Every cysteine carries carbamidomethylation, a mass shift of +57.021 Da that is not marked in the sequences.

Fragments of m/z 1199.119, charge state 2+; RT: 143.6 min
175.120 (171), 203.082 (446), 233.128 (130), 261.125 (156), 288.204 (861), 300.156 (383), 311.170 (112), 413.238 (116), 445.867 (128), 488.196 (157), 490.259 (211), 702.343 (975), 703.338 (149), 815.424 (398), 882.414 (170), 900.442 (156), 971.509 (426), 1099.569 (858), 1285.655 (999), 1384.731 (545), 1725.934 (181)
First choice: DALLSGDIDLVWGAGVLPDSDIR
P(correct): 99%
Protein match: Solute-binding protein family 5 domain-containing protein (THAPSDRAFT_bd938, B8LEL7) | Residues: 454-476 | Observed mass: 2396.223 Da | Order not shown by the fragments: D1-L3, S5-D7, I8-D9, G13-A14, G15-V16, P18-D19, S20-D21
Identified fragments: 175.120 [y1 +R], 288.204 [y2 +I], 490.259 [y4 +SD], 702.343 [y6 +PD], 815.424 [y7 +L], 971.509 [y9 +GV], 1099.569 [y11 +GA], 1285.655 [y12 +W], 1384.731 [y13 +V], 1725.934 [y16 +IDL], 300.156 [b3 +DAL], 413.238 [b4 +L], 900.442 [b9], 882.414 [b9-H2O]

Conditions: The proteins were cleaved with trypsin. The mass spectrometer used for acquisition was Q Exactive.